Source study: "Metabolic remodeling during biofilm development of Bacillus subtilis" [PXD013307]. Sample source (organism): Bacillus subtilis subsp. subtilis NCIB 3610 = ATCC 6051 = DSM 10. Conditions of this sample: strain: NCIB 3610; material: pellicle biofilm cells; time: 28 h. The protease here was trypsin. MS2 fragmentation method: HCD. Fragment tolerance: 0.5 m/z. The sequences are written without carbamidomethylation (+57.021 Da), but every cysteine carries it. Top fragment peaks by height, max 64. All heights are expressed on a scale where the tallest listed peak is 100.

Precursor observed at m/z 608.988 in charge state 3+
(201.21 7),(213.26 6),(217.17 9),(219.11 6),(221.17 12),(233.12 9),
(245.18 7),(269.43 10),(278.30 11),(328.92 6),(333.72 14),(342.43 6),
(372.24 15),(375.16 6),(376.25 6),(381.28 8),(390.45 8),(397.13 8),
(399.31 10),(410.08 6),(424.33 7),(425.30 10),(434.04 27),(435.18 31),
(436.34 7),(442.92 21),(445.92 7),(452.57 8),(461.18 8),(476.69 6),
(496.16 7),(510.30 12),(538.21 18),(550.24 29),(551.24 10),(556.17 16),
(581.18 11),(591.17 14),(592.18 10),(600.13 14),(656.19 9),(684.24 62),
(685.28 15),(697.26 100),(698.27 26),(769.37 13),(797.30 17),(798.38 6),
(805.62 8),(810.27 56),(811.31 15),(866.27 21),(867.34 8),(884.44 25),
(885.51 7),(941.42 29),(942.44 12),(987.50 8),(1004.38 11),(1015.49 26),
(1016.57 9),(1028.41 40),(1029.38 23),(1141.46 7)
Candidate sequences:
* RNTPSQLSMLFDFLR | confident
Modified residues: none
Molecular formula: C81H129N23O23S
Calculated mass: 1823.9352 Da
Intensity explained: 63%
Source protein: Putative ADP-ribose pyrophosphatase YjhB (yjhB, C0SPC3)
Residues: 185-199
Protein's organism: Bacillus subtilis
Residues the ladder does not order: R1-T3, P4-S5, F13-R15
Annotation: {"y3": 435.18, "y4": 550.24, "y5": 697.26, "y6": 810.27, "y7": 941.42, "y8": 1028.41, "y9": 1141.46, "b3": 372.24, "b5": 556.17, "b6": 684.24, "b7": 797.30, "b7^2": 399.31, "b8": 884.44, "b8^2": 442.92, "b9": 1015.49, "b5-H2O": 538.21, "y3 iso1": 436.34, "y4 iso1": 551.24, "b6 iso1": 685.28, "y5 iso1": 698.27, "b7 iso1": 798.38, "y6 iso1": 811.31, "b8 iso1": 885.51, "y7 iso1": 942.44, "b9 iso1": 1016.57, "y8 iso1": 1029.38}